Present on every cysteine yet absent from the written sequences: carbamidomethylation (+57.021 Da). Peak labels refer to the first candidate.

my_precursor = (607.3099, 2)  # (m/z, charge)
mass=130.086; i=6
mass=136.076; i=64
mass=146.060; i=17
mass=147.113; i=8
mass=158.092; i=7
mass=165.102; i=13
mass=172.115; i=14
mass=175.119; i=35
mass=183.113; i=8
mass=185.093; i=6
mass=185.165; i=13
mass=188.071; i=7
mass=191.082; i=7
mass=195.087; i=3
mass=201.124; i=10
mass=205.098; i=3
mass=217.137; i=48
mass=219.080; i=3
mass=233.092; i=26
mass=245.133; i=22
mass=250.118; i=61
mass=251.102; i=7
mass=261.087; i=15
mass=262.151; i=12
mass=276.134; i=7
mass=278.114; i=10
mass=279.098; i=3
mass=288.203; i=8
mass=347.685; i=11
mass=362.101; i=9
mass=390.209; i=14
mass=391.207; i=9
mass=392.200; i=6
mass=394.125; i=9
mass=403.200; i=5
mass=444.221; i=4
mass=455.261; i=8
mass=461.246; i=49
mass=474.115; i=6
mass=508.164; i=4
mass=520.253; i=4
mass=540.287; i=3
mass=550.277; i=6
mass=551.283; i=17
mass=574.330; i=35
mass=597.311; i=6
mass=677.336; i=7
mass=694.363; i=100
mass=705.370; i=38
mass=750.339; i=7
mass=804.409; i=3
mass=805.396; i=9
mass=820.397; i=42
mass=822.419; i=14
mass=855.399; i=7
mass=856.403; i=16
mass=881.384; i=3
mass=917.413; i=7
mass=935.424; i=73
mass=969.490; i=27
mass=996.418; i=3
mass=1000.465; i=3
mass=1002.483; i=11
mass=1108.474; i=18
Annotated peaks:
y6: 694.363
a2: 217.137
y1: 175.119
y8: 969.490
b2: 245.133
y7: 822.419
y6++: 347.685
int. PGHV: 391.207
y7-NH3: 805.396
y1-NH3: 158.092
y6-NH3: 677.336
y5: 597.311
b3: 392.200
y7-NH3++: 403.200
b4: 520.253
y7-H2O: 804.409
y4: 540.287
Candidate peptides: {"MLFQPGHVER": "99%"}
PTMs: none
Elemental formula: C54H84N16O14S
Monoisotopic mass: 1212.6074 Da
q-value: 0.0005
From protein: Tripeptidyl-peptidase 2 (KK1_007482, A0A151U676)
Protein's organism: Cajanus cajan
Precursor neutral mass: 1212.605 Da
Probably co-isolated: NYDDMLAQSR/2 at m/z 606.77, with y2 262.151, b2 278.114, y3 390.209, y4 461.246, b4 508.164, y5 574.330, y6 705.370, y7 820.397, y8 935.424

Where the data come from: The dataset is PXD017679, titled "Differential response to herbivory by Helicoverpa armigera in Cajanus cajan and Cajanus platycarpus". The origin of the sample is Cajanus cajan. Sample conditions: material: leaf. Digestion protease: trypsin. Acquisition was done on Q Exactive HF.